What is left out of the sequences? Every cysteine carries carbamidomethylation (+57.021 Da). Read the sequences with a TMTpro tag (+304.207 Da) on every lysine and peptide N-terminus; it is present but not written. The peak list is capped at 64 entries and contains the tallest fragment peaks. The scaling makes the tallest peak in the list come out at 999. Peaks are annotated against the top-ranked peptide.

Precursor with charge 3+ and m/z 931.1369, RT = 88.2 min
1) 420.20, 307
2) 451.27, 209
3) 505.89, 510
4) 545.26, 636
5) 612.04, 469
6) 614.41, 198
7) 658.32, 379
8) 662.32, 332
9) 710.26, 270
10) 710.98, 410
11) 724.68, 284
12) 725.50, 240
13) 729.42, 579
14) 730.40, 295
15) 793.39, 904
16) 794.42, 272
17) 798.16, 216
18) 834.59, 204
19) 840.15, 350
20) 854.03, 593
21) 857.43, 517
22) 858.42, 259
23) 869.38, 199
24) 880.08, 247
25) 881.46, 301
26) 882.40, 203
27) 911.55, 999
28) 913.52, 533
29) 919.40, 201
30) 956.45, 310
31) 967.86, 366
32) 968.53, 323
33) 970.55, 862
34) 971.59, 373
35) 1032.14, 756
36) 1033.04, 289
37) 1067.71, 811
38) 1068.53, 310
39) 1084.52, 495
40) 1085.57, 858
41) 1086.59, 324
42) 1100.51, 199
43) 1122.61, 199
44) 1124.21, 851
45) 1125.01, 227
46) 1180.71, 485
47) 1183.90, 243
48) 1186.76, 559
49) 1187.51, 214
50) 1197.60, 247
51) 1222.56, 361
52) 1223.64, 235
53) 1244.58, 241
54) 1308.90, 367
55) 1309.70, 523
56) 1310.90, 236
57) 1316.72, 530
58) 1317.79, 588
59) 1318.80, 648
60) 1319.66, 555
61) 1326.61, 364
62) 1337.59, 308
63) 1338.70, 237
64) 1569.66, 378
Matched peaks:
545.26,y4
658.32,y5 +I
729.42,y6 +A
857.43,y7 +Q
970.55,y8 +L
1085.57,y9 +D
1222.56,y10 +H
612.04,y10^2
1337.59,y11 +D
798.16,y13^2 +EQ
710.98,y17^3
1186.76,y19^2 +EL
420.20,b1 +N(deam)
662.32,b3 +EL
793.39,b4 +M
956.45,b5 +Y
1084.52,b6 +Q
1197.60,b7 +L
1326.61,b8 +E
1569.66,b10 +QD
854.03,b11^2 +H
911.55,b12^2 +D
967.86,b13^2 +L
1032.14,b14^2 +Q
1067.71,b15^2 +A
1124.21,b16^2 +I
1180.71,b17^2 +L
1244.58,b18^2 +Q
730.40,y6 13C
794.42,b4 13C
858.42,y7 13C
971.59,y8 13C
1086.59,y9 13C
1223.64,y10 13C
1338.70,y11 13C
Hits: {"N(deam)ELMYQLEQDHDLQAILQER": "98%"}
Modifications: deamidation on N1
Elemental formula: C114[13C]7H192N30[15N]2O41S
Calculated monoisotopic mass: 2790.3819 Da
Intensity explained: 64%
Cleavages seen: 17 of 19
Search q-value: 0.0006
Protein's organism: Homo sapiens
Order not shown by the fragments: E2-L3, E19-R20

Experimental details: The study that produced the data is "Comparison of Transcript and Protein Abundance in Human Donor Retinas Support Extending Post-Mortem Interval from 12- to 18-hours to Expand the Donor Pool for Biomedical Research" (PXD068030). The specimen is from Homo sapiens. The sample: material: retina (macular punch inferior to fovea); mixed in multiplex: post-mortem interval 12 h and 18 h, 7 donors; fraction: high pH fraction 21% acetonitrile. Proteins were proteolysed with trypsin. The instrument was Orbitrap Eclipse, and the fragmentation method was CID. Low-resolution MS/MS; allow 0.5 m/z on fragment masses.